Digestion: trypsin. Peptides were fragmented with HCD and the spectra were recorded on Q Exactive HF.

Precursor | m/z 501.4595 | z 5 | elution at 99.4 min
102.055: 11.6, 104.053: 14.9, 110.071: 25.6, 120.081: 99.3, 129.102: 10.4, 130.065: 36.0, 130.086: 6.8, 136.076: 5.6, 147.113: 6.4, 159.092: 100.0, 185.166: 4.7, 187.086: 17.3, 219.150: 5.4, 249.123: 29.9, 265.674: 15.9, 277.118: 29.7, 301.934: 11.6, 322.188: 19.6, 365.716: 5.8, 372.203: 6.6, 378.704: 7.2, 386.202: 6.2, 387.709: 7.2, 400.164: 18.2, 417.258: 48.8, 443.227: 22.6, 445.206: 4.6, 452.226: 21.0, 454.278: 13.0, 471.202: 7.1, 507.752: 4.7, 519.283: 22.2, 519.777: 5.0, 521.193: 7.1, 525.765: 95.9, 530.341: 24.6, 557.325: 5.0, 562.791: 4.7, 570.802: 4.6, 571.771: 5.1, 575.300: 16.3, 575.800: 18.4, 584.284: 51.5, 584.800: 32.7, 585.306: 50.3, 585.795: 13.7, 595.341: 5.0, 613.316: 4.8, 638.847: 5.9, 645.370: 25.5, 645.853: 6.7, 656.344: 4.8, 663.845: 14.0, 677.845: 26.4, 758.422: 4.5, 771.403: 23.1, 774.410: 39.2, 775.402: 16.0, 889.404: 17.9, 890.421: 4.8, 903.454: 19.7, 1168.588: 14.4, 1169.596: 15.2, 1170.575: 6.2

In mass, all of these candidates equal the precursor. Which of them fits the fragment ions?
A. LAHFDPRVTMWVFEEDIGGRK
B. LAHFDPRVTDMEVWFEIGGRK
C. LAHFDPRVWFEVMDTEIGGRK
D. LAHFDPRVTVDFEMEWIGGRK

A, peptide LAHFDPRVTMWVFEEDIGGRK.

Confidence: 99%
Fragment annotation: 102.06: immonium E | 104.05: immonium M | 110.07: immonium H | 120.08: immonium F | 129.10: y1-H2O | 130.09: y1-NH3 | 147.11: y1 | 159.09: immonium W | 249.12: internal FE-CO | 265.67: y5(2+) | 277.12: internal FE | 322.19: b3 | 378.70: y7-H2O(2+) | 387.71: y7(2+) | 400.16: internal HFD | 417.26: y4 | 443.23: y8-H2O(2+) | 452.23: y8(2+) | 454.28: internal PRVT | 471.20: internal AHFD | 519.28: b9(2+) | 525.77: y9(2+) | 530.34: y5 | 575.30: y10(2+) | 575.80: b10-H2O(2+) | 584.28: b5 | 584.80: b10(2+) | 645.37: y6 | 677.85: b11(2+) | 771.40: internal PRVTMW | 774.41: y7 | 903.45: y8 | 1168.59: b10 | 1169.60: b10 iso1 | 1170.58: b20-NH3(2+)